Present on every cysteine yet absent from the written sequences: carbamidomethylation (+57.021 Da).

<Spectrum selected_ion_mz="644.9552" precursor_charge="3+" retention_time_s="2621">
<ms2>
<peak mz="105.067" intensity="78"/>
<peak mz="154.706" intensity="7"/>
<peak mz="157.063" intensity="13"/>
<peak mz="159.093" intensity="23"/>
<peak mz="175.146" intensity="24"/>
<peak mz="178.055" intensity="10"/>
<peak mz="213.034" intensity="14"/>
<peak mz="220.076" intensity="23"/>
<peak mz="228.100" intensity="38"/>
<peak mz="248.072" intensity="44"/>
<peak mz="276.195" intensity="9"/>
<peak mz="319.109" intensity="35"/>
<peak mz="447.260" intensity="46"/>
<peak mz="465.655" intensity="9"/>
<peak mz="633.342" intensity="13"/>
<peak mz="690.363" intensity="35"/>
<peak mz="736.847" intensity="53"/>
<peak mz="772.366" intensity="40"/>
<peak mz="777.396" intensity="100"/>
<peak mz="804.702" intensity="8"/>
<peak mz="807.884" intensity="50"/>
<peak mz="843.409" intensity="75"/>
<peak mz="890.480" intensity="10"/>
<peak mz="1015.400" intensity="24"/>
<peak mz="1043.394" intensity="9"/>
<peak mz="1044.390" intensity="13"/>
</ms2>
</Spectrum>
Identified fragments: nothing assigned
Suggested sequence: not identified

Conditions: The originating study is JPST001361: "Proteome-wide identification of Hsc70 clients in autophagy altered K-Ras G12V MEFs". The sample was obtained from Mus musculus. Sample details: strain: mouse embryonic fibroblasts, K-Ras G12V; material: cells; extract: Hsc70 co-immunoprecipitation. The enzyme used for digestion was trypsin. The measurements were made on Q Exactive.